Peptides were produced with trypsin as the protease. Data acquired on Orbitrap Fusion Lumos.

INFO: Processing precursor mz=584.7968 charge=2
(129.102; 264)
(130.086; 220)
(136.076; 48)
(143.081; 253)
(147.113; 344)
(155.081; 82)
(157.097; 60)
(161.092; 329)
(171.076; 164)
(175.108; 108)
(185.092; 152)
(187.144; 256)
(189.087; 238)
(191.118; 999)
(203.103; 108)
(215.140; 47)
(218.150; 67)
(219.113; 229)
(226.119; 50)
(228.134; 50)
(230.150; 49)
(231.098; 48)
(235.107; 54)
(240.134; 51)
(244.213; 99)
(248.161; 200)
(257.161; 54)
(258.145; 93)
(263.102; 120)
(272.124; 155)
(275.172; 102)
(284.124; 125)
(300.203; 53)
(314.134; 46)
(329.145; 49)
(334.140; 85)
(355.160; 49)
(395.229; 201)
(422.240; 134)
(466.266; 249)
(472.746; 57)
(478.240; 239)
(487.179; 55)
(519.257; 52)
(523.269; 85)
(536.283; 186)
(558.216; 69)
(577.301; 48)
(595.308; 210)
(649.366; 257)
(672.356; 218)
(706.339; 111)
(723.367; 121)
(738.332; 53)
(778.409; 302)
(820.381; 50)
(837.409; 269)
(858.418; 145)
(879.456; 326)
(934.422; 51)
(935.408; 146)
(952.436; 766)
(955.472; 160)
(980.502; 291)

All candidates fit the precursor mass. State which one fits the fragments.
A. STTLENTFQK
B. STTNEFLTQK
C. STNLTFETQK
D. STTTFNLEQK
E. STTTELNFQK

Answer: E (STTTELNFQK). The b and y ions that match come to 6 for A, 5 for B, 4 for C, 6 for D and 9 for E.

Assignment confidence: high
Identified fragments:
m/z 129.102: y1-H2O
m/z 130.086: y1-NH3
m/z 147.113: y1
m/z 161.092: a2
m/z 171.076: b2-H2O
m/z 189.087: b2
m/z 257.161: y2-H2O
m/z 258.145: y2-NH3
m/z 272.124: b3-H2O
m/z 275.172: y2
m/z 422.240: y3
m/z 519.257: y4-NH3
m/z 536.283: y4
m/z 649.366: y5
m/z 778.409: y6
m/z 879.456: y7
m/z 980.502: y8
Probably co-isolated: AFDNQEAFTK, charge 2, m/z 585.78; its peaks: b2 219.113, y2 248.161, b3 334.140, y3 395.229, y4 466.266, y5 595.308, y6 723.367, y7 837.409, y8 952.436